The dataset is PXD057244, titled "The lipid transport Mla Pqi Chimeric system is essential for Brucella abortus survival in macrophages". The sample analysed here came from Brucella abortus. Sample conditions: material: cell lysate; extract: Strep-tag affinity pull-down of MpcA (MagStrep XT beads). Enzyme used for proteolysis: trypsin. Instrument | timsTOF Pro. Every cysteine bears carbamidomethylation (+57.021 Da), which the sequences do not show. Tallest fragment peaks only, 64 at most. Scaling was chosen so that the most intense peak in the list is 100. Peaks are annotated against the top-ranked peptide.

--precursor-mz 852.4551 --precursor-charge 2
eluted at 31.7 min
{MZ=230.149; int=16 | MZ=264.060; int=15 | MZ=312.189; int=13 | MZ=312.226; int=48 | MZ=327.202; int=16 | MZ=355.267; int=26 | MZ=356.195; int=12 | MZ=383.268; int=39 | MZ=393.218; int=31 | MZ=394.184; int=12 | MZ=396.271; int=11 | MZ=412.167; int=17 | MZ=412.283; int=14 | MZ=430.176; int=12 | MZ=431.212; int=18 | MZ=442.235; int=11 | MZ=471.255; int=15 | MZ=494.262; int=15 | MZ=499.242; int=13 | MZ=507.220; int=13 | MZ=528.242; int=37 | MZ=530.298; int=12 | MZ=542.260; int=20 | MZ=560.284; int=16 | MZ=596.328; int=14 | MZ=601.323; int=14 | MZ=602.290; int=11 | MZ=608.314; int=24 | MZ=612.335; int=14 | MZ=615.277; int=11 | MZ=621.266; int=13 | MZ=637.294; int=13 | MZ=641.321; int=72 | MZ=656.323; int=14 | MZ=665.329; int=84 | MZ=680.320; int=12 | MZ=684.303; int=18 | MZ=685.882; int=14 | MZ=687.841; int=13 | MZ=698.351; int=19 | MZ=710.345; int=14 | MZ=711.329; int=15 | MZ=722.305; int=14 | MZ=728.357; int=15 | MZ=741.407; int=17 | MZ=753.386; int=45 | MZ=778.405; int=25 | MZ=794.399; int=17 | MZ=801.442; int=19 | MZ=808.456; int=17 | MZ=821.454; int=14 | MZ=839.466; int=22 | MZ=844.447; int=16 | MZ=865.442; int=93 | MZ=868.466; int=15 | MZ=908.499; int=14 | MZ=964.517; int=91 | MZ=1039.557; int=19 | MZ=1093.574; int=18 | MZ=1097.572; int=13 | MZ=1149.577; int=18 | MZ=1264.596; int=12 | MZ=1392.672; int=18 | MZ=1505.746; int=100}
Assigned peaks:
393.22 y3 +VM[Oxidation]K
494.26 y4 +T
608.31 y5 +N
665.33 y6 +G
778.41 y7 +L
865.44 y8 +S
964.52 y9 +V
1149.58 y11 +GQ
1264.60 y12 +D
1392.67 y14 +AG
1505.75 y15 +I
753.39 y15++
312.23 b3 +VVI
383.27 b4 +A
612.34 b7 +GDG
839.47 b9 +QV
230.15 y2-CH4SO
801.44 y8-CH4SO
687.84 y14-H2O++
794.40 y16-NH3++
821.45 b9-H2O
908.50 b10-H2O
355.27 a4
Proposed peptide: VVIAGDGQVSLGNTVM[Oxidation]K (confidence 99%)
Mods: oxidation on M16; Elemental formula: C72H126N20O25S; Error: +1.9 ppm; Explained intensity: 54%; Bonds covered: 13 of 16; From protein: ATP-dependent protease subunit HslV (hslV, Q57AH8); Observed mass: 1702.896 Da